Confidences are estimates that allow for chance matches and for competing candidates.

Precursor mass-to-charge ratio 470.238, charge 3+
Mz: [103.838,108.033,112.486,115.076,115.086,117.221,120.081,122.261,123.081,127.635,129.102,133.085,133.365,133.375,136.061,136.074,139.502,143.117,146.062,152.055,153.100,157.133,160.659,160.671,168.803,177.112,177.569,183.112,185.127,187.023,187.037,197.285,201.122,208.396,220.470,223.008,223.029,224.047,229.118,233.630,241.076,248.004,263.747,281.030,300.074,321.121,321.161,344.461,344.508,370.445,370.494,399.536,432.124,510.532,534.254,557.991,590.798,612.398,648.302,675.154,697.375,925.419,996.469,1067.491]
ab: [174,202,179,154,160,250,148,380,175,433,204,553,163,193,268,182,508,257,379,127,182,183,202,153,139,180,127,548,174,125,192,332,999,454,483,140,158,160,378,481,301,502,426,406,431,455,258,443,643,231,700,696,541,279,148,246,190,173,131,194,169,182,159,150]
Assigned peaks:
a2	201.12
b2	229.12
y9	925.42
y10	996.47
y11	1067.49
Candidate: LDLAAGVDVQISLG plus a calcium ion in place of two protons (+37.947 Da), site not determined
P(correct): 0.40
Precursor neutral mass: 1407.692 Da

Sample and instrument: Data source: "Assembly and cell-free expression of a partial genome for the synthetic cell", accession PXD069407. Sample conditions: material: cell-free expression reaction (PURE system); time: 16 h at 37 °C; extract: tryptic digest. The protease used was trypsin. Acquired on Q Exactive.